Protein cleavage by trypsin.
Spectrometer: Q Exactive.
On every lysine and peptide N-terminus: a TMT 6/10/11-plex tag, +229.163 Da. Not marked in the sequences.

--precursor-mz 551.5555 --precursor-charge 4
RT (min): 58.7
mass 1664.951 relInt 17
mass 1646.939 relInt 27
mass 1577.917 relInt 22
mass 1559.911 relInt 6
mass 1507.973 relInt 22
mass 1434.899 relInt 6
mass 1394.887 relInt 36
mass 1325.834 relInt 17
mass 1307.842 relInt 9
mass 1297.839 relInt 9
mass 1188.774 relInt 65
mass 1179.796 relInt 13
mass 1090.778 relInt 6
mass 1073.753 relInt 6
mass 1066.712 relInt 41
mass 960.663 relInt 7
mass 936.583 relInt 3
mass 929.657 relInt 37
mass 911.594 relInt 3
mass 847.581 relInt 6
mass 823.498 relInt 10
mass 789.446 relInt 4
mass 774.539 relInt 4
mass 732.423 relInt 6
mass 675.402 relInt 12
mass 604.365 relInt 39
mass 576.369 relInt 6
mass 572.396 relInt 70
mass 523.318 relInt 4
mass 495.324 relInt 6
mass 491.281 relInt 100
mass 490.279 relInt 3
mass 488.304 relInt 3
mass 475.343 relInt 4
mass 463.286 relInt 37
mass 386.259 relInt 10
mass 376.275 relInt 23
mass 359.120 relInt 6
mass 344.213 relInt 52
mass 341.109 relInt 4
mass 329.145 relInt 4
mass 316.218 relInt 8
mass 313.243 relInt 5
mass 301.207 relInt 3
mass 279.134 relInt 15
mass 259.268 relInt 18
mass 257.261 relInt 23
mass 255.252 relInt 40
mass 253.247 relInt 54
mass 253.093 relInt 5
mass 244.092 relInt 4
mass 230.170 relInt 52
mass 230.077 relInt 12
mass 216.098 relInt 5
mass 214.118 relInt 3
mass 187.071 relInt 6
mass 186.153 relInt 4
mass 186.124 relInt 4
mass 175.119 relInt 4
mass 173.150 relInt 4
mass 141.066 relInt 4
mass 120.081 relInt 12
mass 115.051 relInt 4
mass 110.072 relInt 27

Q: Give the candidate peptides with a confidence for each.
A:
1. KLFLLDHHDSIM[Oxidation]PY, probability 0.95

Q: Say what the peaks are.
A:
- b6, 1188.774
- tag ion, 230.170
- imm(H), 110.072
- b10-H2O, 1646.939
- b9, 1577.917
- b7, 1325.834
- b10, 1664.951
- y2, 279.134
- imm(F), 120.081
- a7, 1297.839
- b4, 960.663
- b5, 1073.753
- b9-H2O, 1559.911
- b3, 847.581
- b8^3, 488.304

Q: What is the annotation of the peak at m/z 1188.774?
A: What appears at m/z 1188.774 is b6, namely the first 6 residues (KLFLLD), charge 1+.

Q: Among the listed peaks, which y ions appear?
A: y2.

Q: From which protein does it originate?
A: Seed linoleate 9S-lipoxygenase-3 (LOX1.3, P09918, Pisum sativum), residues 427 to 440 (not unique: other genes encoding it, 2).